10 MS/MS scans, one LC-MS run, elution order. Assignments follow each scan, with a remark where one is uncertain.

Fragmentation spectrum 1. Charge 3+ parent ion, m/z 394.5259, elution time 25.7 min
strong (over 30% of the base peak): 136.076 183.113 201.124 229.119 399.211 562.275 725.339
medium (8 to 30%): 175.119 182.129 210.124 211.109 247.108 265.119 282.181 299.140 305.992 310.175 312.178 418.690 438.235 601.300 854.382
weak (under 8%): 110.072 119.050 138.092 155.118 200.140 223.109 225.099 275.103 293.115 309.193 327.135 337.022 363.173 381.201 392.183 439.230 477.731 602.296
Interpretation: QVVEYYSHR as its M+1 isotope (uncertain); Q[Deamidated]VVEYYSHR (outside chance)
Taxon: Homo sapiens
Peak annotations for the leading candidate:
  175.12 y1
  312.18 y2
  399.21 y3
  562.28 y4
  725.34 y5
  363.17 y5(2+)
  854.38 y6
  381.20 y3-H2O
  418.69 y6-H2O(2+)
  210.12 b2-H2O
  211.11 b2-NH3
  309.19 b3-H2O
  310.18 b3-NH3
  438.24 b4-H2O
  601.30 b5-H2O
  200.14 a2
  201.12 internal VE-CO
  225.10 internal SH
  229.12 internal VE
  265.12 internal EY-CO
  275.10 internal EY-H2O
  293.12 internal EY
  299.14 internal YY-CO
  327.14 internal YY
  392.18 internal VEY
  110.07 imm. H
  136.08 imm. Y

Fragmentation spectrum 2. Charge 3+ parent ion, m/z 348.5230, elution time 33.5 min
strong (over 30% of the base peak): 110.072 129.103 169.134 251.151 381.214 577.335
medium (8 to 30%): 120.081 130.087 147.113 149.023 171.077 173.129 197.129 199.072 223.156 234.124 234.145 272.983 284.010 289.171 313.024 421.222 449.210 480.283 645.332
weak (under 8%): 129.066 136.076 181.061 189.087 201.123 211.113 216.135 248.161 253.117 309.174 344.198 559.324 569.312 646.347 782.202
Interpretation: [Acetyl]-SSLHPVFSK (secure)
PTMs: acetylation on the N-terminus
Bond coverage: 5 of 8
Taxon: Homo sapiens
Peak annotations:
  147.11 y1
  234.15 y2
  381.21 y3
  480.28 y4
  577.34 y5
  289.17 y5(2+)
  129.10 y1-H2O
  130.09 y1-NH3
  216.14 y2-H2O
  559.32 y5-H2O
  199.07 b2-H2O
  645.33 b6-H2O
  189.09 a2
  169.13 internal PV-CO
  173.13 internal SL-CO
  197.13 internal PV
  201.12 internal SL
  223.16 internal LH-CO
  251.15 internal LH
  344.20 internal PVF
  110.07 imm. H
  120.08 imm. F

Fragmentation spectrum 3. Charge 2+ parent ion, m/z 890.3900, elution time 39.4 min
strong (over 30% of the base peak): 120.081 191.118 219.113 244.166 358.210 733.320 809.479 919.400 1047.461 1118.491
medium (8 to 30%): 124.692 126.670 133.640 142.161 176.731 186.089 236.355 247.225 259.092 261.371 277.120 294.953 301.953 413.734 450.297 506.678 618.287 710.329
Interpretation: AFEEGQAQWDC[Carbamidomethyl]VN[Deamidated]PK (secure)
PTMs: carbamidomethylation on C11 and deamidation on N13
Bond coverage: 7 of 14
Taxon: Homo sapiens
Peak annotations:
  244.17 y2
  618.29 y5
  919.40 y7
  1118.49 y9
  219.11 b2
  733.32 b7
  1047.46 b9
  191.12 a2
  186.09 internal GQ
  259.09 internal EE
  277.12 internal FE
  120.08 imm. F

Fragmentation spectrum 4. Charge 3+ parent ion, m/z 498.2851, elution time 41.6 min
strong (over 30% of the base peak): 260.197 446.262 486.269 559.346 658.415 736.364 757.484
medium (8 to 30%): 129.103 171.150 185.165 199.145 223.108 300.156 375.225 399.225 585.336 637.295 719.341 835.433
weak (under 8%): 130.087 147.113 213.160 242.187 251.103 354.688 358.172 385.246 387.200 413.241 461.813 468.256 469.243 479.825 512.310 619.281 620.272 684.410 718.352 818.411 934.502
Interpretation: SYKNSGVVVLADLK (secure)
PTMs: none
Bond coverage: 9 of 13
Taxon: Homo sapiens
Peak annotations:
  147.11 y1
  260.20 y2
  375.23 y3
  446.26 y4
  559.35 y5
  658.42 y6
  757.48 y7
  251.10 b2
  637.30 b6
  736.36 b7
  835.43 b8
  934.50 b9
  129.10 y1-H2O
  130.09 y1-NH3
  242.19 y2-H2O
  619.28 b6-H2O
  620.27 b6-NH3
  718.35 b7-H2O
  719.34 b7-NH3
  818.41 b8-NH3
  223.11 a2
  171.15 internal VV-CO
  185.17 internal VL-CO
  199.15 internal VV
  213.16 internal VL
  300.16 internal LAD
  358.17 internal NSGV
  387.20 internal KNSG
  399.23 internal VLAD
  413.24 internal LADL

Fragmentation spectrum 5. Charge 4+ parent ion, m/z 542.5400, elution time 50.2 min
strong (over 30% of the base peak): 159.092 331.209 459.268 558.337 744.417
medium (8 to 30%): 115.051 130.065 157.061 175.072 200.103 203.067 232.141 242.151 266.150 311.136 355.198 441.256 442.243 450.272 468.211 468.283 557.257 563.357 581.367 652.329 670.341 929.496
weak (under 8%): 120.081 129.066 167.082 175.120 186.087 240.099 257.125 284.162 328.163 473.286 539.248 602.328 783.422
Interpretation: SDPSVALLQQAQGQWVQVGR (secure)
PTMs: none
Bond coverage: 11 of 19
Taxon: Homo sapiens
Peak annotations:
  175.12 y1
  232.14 y2
  331.21 y3
  459.27 y4
  558.34 y5
  744.42 y6
  929.50 y8
  203.07 b2
  557.26 b6
  670.34 b7
  783.42 b8
  441.26 y4-H2O
  442.24 y4-NH3
  468.21 b5-H2O
  539.25 b6-H2O
  652.33 b7-H2O
  175.07 a2
  186.09 internal QG
  200.10 internal QA
  242.15 internal LQ
  257.13 internal QQ
  266.15 internal PSV-H2O
  284.16 internal PSV
  328.16 internal QQA
  355.20 internal PSVA
  468.28 internal PSVAL
  581.37 internal PSVALL
  159.09 imm. W

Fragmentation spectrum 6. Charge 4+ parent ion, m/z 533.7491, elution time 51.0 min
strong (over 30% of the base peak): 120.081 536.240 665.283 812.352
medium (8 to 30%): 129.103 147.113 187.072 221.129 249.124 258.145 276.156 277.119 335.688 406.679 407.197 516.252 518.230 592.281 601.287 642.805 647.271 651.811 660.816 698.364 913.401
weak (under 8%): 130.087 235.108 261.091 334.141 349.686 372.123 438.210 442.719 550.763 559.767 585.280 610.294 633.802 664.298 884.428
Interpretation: GKHDFIGEFSTTFEEMQ[Deamidated]K (secure)
PTMs: deamidation on Q17
Bond coverage: 13 of 17
Taxon: Homo sapiens
Peak annotations:
  147.11 y1
  276.16 y2
  407.20 y3
  536.24 y4
  665.28 y5
  812.35 y6
  406.68 y6(2+)
  913.40 y7
  438.21 b4
  585.28 b5
  698.36 b6
  349.69 b6(2+)
  884.43 b8
  442.72 b8(2+)
  516.25 b9(2+)
  559.77 b10(2+)
  610.29 b11(2+)
  660.82 b12(2+)
  129.10 y1-H2O
  130.09 y1-NH3
  258.15 y2-H2O
  518.23 y4-H2O
  647.27 y5-H2O
  550.76 b10-H2O(2+)
  601.29 b11-H2O(2+)
  651.81 b12-H2O(2+)
  187.07 internal GE
  221.13 internal TF-CO
  235.11 internal FS
  249.12 internal TF
  261.09 internal EM
  277.12 internal EF
  334.14 internal GEF
  120.08 imm. F

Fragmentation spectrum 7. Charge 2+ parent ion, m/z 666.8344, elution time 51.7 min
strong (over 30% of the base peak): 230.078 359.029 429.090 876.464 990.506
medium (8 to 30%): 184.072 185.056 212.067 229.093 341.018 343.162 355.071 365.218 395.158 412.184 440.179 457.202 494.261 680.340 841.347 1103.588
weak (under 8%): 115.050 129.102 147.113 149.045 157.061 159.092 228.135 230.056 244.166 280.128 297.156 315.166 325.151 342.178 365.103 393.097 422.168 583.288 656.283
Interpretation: NN[Deamidated]LNPVWEAFK (probable); N[Deamidated]NLNPVWEAFK (outside chance)
PTMs: deamidation on N2
Bond coverage: 7 of 10
Taxon: Homo sapiens
Peak annotations for the leading candidate:
  147.11 y1
  365.22 y3
  494.26 y4
  680.34 y5
  876.46 y7
  990.51 y8
  1103.59 y9
  230.08 b2
  343.16 b3
  457.20 b4
  129.10 y1-H2O
  212.07 b2-H2O
  325.15 b3-H2O
  440.18 b4-NH3
  315.17 a3
  228.14 internal LN
  583.29 internal PVWEA
  159.09 imm. W

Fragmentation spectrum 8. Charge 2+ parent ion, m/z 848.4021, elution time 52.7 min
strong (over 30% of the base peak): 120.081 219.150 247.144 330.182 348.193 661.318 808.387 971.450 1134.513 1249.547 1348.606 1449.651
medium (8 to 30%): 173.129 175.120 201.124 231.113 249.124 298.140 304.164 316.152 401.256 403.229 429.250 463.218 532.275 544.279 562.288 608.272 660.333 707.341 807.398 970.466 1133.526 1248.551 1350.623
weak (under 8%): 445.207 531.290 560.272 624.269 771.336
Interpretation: VFTVDYYFEEVQ[Deamidated]R (secure)
PTMs: deamidation on Q12
Bond coverage: 11 of 12
Taxon: Homo sapiens
Peak annotations:
  175.12 y1
  304.16 y2
  403.23 y3
  532.28 y4
  661.32 y5
  808.39 y6
  971.45 y7
  1134.51 y8
  1249.55 y9
  1348.61 y10
  1449.65 y11
  247.14 b2
  348.19 b3
  562.29 b5
  330.18 b3-H2O
  429.25 b4-H2O
  544.28 b5-H2O
  707.34 b6-H2O
  219.15 a2
  173.13 internal TV-CO
  201.12 internal TV
  231.11 internal FT-H2O
  249.12 internal FT
  298.14 internal TVD-H2O
  316.15 internal TVD
  463.22 internal FTVD
  120.08 imm. F

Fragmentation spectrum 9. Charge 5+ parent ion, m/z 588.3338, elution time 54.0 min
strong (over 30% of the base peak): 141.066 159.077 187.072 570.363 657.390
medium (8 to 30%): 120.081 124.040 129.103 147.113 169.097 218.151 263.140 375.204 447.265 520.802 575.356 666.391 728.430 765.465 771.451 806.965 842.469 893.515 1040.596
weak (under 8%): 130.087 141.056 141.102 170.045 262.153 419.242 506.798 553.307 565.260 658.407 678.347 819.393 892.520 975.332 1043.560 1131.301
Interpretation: GEPALRDIVQFVPFRELKNASPAALAK (probable)
PTMs: none
Bond coverage: 8 of 26
Taxon: Homo sapiens
Peak annotations:
  147.11 y1
  218.15 y2
  570.36 y6
  657.39 y7
  728.43 y8
  842.47 y9
  806.97 y15(2+)
  187.07 b2
  129.10 y1-H2O
  130.09 y1-NH3
  159.08 a2
  141.10 internal PA-CO
  169.10 internal PA
  375.20 internal VQF
  553.31 internal PALRD
  666.39 internal PALRDI
  771.45 internal PFRELK
  120.08 imm. F

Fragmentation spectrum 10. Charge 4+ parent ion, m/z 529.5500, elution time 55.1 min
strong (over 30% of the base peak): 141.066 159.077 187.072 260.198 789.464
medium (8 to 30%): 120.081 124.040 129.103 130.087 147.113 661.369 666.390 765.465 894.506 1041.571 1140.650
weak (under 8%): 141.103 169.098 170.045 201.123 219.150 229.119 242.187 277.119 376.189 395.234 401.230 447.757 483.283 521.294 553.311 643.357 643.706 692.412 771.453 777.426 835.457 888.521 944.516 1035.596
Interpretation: GEPALRDIVQFVPFRELK as its M+1 isotope (probable)
PTMs: none
Bond coverage: 6 of 17
Taxon: Homo sapiens
Peak annotations:
  147.11 y1
  260.20 y2
  692.41 y5
  789.46 y6
  395.23 y6(2+)
  1035.60 y8
  187.07 b2
  129.10 y1-H2O
  130.09 y1-NH3
  242.19 y2-H2O
  771.45 y6-H2O
  159.08 a2
  141.10 internal PA-CO
  169.10 internal PA
  201.12 internal DI-CO
  229.12 internal DI
  401.23 internal PFR
  553.31 internal PALRD
  643.36 internal PFREL
  120.08 imm. F

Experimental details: This sample is of Homo sapiens origin. The digestion used trypsin. Precursor fragmentation: HCD.